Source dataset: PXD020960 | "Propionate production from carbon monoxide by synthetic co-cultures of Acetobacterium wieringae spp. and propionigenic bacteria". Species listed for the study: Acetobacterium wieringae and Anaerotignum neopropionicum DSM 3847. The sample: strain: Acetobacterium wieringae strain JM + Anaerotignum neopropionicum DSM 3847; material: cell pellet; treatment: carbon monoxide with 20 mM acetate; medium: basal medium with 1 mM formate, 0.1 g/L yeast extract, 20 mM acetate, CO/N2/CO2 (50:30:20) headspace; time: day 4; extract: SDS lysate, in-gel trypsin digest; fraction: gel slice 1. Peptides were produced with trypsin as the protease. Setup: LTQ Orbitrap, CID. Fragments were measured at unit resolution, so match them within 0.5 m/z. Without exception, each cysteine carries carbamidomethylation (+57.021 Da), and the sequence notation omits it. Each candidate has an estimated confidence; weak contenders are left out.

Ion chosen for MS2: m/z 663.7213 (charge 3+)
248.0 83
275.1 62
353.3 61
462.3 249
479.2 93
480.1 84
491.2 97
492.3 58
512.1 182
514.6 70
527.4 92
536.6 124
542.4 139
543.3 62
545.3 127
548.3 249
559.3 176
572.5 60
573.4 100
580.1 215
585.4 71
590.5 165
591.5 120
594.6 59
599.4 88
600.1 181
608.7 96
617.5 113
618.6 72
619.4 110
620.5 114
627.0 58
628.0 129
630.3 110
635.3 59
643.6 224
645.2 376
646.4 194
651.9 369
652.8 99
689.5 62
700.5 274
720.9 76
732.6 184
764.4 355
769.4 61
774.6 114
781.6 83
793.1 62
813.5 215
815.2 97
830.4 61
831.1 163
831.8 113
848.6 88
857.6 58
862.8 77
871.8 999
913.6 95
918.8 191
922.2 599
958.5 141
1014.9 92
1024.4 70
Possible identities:
#1 KFDAQVLGVLSGIAQTLTK: 99%
Chemical formula: C90H153N23O27
Monoisotopic mass: 1988.1306 Da
Error: +5.7 ppm
Bonds covered: 10 of 18
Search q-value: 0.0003
Source protein: Adenylosuccinate lyase (purB, A0A1F2PH19)
Location: 238-256
Observed mass: 1988.142 Da
Residues whose order the peaks leave open: K1-F2, D3-V6, G8-V9, I13-T16
Assigned peaks: 871.8 [b17^2], 922.2 [b18^2], 764.4 [b15^2 or y15^2], 700.5 [b14^2 or y14^2], 462.3 [y4 or b4], 580.1 [b11^2], 813.5 [y8-18], 918.8 [y9], 590.5 [y5 or b5], 958.5 [b9], 536.6 [b10^2], 774.6 [y7], 573.4 [b5-17 or y5-17], 815.2 [b16^2], 608.7 [b12^2], 527.4 [b10-18^2], 599.4 [b12-18^2], 862.8 [b17-18^2], 689.5 [b6], 594.6 [y12^2], 857.6 [y17^2]